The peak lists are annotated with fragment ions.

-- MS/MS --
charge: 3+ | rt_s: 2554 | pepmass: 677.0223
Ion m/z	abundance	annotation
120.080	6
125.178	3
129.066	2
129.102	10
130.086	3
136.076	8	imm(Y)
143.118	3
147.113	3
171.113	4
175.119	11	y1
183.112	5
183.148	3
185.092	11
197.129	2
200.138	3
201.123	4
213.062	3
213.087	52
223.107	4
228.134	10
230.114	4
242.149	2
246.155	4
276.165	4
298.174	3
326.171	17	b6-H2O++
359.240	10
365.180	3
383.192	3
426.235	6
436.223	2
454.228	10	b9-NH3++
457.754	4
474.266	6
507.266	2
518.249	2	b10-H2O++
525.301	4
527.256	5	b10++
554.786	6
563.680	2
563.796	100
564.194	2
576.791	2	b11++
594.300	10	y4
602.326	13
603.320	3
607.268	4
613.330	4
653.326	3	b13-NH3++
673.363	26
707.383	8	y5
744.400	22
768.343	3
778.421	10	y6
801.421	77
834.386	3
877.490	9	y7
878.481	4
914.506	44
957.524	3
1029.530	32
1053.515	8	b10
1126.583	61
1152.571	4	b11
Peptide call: NGNNLRPASEVVALYQQR
Match confidence: probable
Chemical formula: C86H141N29O28
Mass error: -2.5 ppm
Intensity explained: 15%
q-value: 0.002
Probably co-isolated: AGVPDLGAAQDLAR (2+, m/z 677.36): b2 129.066, b3 228.134, y2 246.155, y3 359.240, y4 474.266, y5 602.326, y6 673.363, y7 744.400, y8 801.421, y9 914.506, y10 1029.530, y11 1126.583

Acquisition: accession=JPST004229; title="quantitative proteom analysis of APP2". Organism of origin: Arabidopsis thaliana. The digestion used trypsin. Setup: Orbitrap Exploris 480, HCD.